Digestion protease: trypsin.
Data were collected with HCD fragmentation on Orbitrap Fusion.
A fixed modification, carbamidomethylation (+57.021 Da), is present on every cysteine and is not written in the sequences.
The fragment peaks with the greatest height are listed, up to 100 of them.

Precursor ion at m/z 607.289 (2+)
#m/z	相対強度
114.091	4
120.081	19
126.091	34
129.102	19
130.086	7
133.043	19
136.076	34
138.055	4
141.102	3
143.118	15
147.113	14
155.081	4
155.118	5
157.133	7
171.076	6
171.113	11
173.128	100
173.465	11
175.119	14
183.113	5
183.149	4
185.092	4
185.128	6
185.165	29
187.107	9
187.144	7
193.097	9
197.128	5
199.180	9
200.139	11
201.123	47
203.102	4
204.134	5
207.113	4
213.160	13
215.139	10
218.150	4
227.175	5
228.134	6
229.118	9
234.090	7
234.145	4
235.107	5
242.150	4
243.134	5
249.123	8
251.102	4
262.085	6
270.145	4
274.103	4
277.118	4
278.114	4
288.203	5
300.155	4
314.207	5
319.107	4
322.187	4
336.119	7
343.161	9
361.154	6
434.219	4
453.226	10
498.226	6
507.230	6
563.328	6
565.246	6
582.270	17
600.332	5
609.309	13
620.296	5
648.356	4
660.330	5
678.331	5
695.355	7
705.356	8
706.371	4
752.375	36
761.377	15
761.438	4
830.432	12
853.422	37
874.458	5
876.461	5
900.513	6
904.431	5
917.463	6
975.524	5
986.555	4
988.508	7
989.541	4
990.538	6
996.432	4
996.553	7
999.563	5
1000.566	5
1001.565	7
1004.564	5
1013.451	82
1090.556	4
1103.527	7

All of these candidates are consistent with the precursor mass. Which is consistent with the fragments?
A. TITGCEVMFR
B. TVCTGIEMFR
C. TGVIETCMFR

B, sequence TVCTGIEMFR.

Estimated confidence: 99%
Identified fragments:
* 120.081 = Imm-F
* 133.043 = Imm-C(cam)
* 173.128 = a2
* 175.119 = y1
* 183.113 = b2-H2O
* 201.123 = b2
* 300.155 = internal GIE
* 319.107 = internal CTG
* 322.187 = y2
* 361.154 = b3
* 453.226 = y3
* 498.226 = y8-H2O(2+)
* 507.230 = y8(2+)
* 565.246 = y4-NH3
* 582.270 = y4
* 678.331 = y5-NH3
* 695.355 = y5
* 752.375 = y6
* 853.422 = y7
* 996.432 = y8-NH3
* 1013.451 = y8